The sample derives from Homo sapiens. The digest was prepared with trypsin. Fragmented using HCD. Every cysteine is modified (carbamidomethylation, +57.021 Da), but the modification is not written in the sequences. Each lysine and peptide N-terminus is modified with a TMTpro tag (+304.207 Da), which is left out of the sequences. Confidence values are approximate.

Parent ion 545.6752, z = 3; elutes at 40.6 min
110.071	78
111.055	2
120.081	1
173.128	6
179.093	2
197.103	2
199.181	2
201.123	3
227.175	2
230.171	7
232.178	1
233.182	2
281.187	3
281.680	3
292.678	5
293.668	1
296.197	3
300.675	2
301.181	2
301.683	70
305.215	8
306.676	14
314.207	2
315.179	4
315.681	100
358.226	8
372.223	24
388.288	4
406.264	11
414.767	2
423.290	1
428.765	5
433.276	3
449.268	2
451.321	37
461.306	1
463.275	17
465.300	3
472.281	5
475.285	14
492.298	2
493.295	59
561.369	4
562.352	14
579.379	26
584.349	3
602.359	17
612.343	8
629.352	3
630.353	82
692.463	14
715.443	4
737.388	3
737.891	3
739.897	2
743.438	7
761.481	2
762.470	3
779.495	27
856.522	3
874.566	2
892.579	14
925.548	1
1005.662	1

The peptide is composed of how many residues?
Residues: 9.

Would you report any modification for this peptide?
No reportable modification.

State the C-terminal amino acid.
Lysine, written K.

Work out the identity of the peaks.
110.071  imm(H)
173.128  internal LS-28
199.181  internal IL-28
201.123  internal LS
227.175  internal IL
281.680  y2-17(2+)
296.197  internal ILS-18
305.215  whole tag
306.676  b3-18(2+)
314.207  internal ILS
315.681  b3(2+)
372.223  b4(2+)
406.264  b1
428.765  b5(2+)
451.321  y1
463.275  b6-18(2+)
465.300  a2
472.281  b6(2+)
475.285  b2-18
493.295  b2
561.369  y2-18
562.352  y2-17
579.379  y2
602.359  a3
612.343  b3-18
630.353  b3
692.463  y3
715.443  a4
743.438  b4
761.481  y4-18
762.470  y4-17
779.495  y4
856.522  b5
874.566  y5-18
892.579  y5
925.548  b6-18
1005.662  y6

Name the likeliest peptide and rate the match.
- TSHILSLQK (0.99)

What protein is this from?
Golgin subfamily B member 1 (GOLGB1, Q14789), residues 378 to 386.

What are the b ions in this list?
b1, b2, b3, b4, b5 and b6.